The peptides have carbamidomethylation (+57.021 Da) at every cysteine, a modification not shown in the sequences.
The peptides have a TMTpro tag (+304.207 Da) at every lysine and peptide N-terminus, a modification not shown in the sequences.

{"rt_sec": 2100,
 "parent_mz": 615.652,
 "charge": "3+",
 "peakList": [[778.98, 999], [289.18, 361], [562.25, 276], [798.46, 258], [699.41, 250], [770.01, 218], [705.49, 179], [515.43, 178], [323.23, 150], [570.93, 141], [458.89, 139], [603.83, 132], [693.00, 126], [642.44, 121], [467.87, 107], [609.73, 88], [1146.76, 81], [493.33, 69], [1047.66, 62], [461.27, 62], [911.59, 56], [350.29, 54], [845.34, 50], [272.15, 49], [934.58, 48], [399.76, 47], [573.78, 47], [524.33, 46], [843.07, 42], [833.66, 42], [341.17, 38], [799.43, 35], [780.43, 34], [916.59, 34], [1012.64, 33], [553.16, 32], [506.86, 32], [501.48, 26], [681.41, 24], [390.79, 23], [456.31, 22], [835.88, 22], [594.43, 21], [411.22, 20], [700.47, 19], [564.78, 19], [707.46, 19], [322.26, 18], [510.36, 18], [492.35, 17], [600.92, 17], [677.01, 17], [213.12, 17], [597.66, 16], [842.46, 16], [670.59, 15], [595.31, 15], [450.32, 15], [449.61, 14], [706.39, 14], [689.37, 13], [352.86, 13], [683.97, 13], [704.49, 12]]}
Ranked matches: {"STPDQTIVHTGDNR": "firm"}
Monoisotopic mass: 1843.9349 Da; Bonds covered: 9 of 13; Residues whose order the peaks leave open: S1-T2, P3-D4, G11-D12, N13-R14
Fragment ions: {"y(2)": 289.18, "y(4)": 461.27, "y(5)": 562.25, "y(6)": 699.41, "y(6)++": 350.29, "y(7)": 798.46, "y(7)++": 399.76, "y(8)": 911.59, "y(8)++": 456.31, "y(9)": 1012.64, "y(9)++": 506.86, "y(10)++": 570.93, "b(2)": 493.33, "b(4)": 705.49, "b(5)": 833.66, "b(6)": 934.58, "b(6)++": 467.87, "b(7)": 1047.66, "b(7)++": 524.33, "b(8)": 1146.76, "b(9)++": 642.44, "b(10)++": 693.00, "b(12)++": 778.98, "y(2)-NH3": 272.15, "y(6)-H2O": 681.41, "y(7)-H2O": 780.43, "y(7)-H2O++": 390.79, "b(6)-H2O": 916.59, "b(7)-H2O++": 515.43, "b(12)-H2O++": 770.01, "prec-H2O+++": 609.73, "y(6) 13C": 700.47, "b(4) 13C": 706.39, "y(7) 13C": 799.43}

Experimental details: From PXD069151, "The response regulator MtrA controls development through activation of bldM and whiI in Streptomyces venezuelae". Source organism: Streptomyces venezuelae. Mycelium from 5-day agar colonies lysed (SDS, French press, boiling), methanol/chloroform precipitated, trypsin digested, TMT16plex (12 channels) labelled, pooled, high-pH reversed-phase fractionated, analysed on Orbitrap Eclipse with RTS. Recorded for this sample: strain: NRRL B-65442; material: mycelium from agar colonies; time: 5 days; mixed channels: wild type and mtrA deletion, each on MYM agar and R2YE agar; genome: NZ_CP018074.1. The enzyme used for digestion was trypsin. Mass spectrometer Orbitrap Eclipse, fragmentation CID. MS2 resolution: low (0.5 m/z tolerance).